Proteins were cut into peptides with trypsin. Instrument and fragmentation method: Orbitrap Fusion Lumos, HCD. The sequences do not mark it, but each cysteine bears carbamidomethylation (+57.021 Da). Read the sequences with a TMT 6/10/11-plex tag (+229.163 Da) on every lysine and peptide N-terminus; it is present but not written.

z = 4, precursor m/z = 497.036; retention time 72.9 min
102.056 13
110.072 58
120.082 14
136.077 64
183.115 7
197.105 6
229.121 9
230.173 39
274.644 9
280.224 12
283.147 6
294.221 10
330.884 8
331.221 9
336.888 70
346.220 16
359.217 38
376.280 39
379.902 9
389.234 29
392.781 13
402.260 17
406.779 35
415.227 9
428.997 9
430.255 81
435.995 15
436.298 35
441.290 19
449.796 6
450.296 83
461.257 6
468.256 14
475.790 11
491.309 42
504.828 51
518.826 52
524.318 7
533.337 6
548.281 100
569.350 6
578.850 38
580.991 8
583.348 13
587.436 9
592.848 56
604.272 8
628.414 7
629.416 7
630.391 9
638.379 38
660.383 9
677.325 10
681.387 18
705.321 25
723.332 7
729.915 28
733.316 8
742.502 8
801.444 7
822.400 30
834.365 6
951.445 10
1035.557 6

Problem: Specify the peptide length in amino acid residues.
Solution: It has 13 residues.

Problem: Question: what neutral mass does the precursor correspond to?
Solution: 1984.115 Da, calculated as (m/z − 1.00728) × 4.

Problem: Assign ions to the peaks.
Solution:
mz,ion
376.280,y1
491.309,y2
638.379,y3
801.444,y4
1035.557,y6
729.915,y10^2
359.217,b1
430.255,b2
681.387,b5
475.790,b7^2
524.318,b8^2
592.848,b9^2
331.221,a1
402.260,a2
102.056,Imm-E
110.072,Imm-H
120.082,Imm-F
136.077,Imm-Y
230.173,tag ion

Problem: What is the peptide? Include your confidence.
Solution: EAPPGLRPHYFDK
Estimated confidence: 99%

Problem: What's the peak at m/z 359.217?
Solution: At m/z 359.217 the ion is b1, which denotes the first residue (E), charge 1+.

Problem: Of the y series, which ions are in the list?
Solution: y1, y2, y3, y4, y6 and y10.

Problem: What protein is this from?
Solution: Cobalamin (Vitamin B12) biosynthesis CbiG protein (Dhaf_1299, B8G237), residues 51 to 63.

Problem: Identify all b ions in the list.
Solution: b1, b2, b5, b7, b8 and b9.